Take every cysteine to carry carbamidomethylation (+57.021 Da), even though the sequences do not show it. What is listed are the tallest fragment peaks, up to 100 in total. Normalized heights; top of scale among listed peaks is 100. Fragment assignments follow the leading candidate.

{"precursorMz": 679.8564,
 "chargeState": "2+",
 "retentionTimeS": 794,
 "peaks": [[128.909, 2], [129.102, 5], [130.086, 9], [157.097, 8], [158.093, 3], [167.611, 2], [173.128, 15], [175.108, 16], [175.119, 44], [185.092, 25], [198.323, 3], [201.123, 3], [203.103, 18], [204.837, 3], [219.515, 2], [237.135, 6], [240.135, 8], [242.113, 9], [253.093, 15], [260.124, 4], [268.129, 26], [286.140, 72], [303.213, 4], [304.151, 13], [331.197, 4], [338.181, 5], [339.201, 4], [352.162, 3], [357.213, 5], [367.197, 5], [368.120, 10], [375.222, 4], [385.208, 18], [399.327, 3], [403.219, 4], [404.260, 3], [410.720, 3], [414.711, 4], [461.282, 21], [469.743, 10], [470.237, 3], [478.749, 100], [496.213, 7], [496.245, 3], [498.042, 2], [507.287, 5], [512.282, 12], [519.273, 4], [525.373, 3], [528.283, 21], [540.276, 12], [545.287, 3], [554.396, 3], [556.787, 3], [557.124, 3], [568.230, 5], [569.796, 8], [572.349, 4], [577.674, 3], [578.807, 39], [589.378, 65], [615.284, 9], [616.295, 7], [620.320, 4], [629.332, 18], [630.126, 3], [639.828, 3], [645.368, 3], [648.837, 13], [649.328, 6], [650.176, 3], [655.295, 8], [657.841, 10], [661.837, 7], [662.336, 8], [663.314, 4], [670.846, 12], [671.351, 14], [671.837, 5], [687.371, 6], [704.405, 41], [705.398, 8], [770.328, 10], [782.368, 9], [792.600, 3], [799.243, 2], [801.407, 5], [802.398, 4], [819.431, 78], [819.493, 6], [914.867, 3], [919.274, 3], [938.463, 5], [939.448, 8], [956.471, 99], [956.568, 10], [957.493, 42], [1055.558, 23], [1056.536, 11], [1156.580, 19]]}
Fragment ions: 158.093: y1-NH3, 173.128: internal TV-CO, 175.108: a2, 175.119: y1, 185.092: b2-H2O, 201.123: internal TV, 203.103: b2, 237.135: internal VH, 253.093: internal HD, 286.140: b3-H2O, 303.213: y2, 304.151: b3, 338.181: internal TVH, 352.162: internal VHD, 368.120: internal HDD, 375.222: a4, 385.208: b4-H2O, 403.219: b4, 404.260: y3, 461.282: y4, 469.743: y8-H2O^2, 470.237: y8-NH3^2, 478.749: y8^2, 496.213: internal HDDK, 512.282: a5, 519.273: y9-H2O^2, 528.283: y9^2, 540.276: b5, 569.796: y10-H2O^2, 572.349: y5-NH3, 578.807: y10^2, 589.378: y5, 620.320: y11-H2O^2, 629.332: y11^2, 670.846: p-H2O^2, 671.351: p-H2O^2 isotope, 704.405: y6, 770.328: b7, 802.398: y7-NH3, 819.431: y7, 1055.558: y9
Likeliest peptide: TTTVHDDKGTKR
How sure: 0.99
Competing matches: none in contention
Modifications: none
Formula: C55H95N19O21
Share of listed intensity explained: 63%
Protein match: 3-ketoacyl-CoA thiolase, peroxisomal (ACAA1, P09110)
Position in protein: 227-238
Species: Homo sapiens
Measured neutral mass: 1357.698 Da
Order not fixed by the main ion series: none

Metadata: Sample species: Homo sapiens. Sample conditions: clinical group: histologically normal; time: fetal; material: liver; extract: basic reversed-phase peptide fractionation; method: basic reversed-phase fractionation, LTQ Orbitrap Elite; fraction: 20. Dissociation method: HCD.